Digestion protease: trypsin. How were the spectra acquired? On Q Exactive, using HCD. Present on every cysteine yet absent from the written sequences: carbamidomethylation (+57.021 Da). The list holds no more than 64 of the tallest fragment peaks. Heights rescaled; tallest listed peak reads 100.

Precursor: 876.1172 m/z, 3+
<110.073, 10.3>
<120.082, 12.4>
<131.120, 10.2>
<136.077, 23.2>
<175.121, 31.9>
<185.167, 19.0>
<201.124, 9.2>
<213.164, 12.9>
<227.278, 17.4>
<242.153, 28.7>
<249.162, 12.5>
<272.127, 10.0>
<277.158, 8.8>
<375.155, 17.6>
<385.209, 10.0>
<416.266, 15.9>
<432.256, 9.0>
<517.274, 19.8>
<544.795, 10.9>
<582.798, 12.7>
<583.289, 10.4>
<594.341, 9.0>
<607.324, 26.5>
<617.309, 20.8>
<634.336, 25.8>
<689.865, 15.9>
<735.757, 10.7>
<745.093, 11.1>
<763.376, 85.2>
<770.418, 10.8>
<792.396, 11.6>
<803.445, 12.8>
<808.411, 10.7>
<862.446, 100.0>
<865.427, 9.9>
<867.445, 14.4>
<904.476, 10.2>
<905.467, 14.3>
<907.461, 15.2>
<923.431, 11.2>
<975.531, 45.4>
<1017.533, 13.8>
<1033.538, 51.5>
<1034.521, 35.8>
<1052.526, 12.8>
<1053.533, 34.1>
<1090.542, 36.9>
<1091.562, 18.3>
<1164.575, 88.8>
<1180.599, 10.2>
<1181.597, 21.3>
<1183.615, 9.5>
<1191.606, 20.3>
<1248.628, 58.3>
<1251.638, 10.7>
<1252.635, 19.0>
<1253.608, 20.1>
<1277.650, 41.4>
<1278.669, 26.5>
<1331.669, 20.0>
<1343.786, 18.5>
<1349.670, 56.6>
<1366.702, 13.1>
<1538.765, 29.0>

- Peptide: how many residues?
  Its length is 22 residues.

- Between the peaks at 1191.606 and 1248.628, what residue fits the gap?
  The peaks are 57.022 apart, matching glycine (G) with residue mass 57.021.

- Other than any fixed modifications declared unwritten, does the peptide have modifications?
  Yes, it has dioxidation on W19.

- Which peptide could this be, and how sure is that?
  LQVEHPVTEMITGTDLVEW[+31.9898]QLR
Chance of being right: 0.90

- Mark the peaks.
  110.073 (Imm-H); 175.121 (y1+); 201.124 (int(VT)); 242.153 (b2+); 375.155 (int(TGTD)); 416.266 (y3+); 517.274 (b9++); 582.798 (b10++); 607.324 (b5+); 617.309 (y4-NH3+); 634.336 (y4+); 689.865 (b12++); 763.376 (y5+); 803.445 (b7+); 862.446 (y6+); 975.531 (y7+); 1033.538 (b9+); 1090.542 (y8+); 1164.575 (b10+); 1191.606 (y9+); 1248.628 (y10+); 1277.650 (b11+); 1331.669 (y11-H2O+); 1349.670 (y11+)

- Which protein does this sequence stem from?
  Methylcrotonoyl-CoA carboxylase subunit alpha, mitochondrial (MCCC1, Q96RQ3), residues 340 to 361.

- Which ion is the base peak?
  What appears at m/z 862.446 is y6+, namely the last 6 residues (VEWQLR), charge 1+.

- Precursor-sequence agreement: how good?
  +7.2 ppm, based on a calculated m/z of 876.1109.

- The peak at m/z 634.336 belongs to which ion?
  It is y4+ at m/z 634.336: the last 4 residues (WQLR), charge 1+.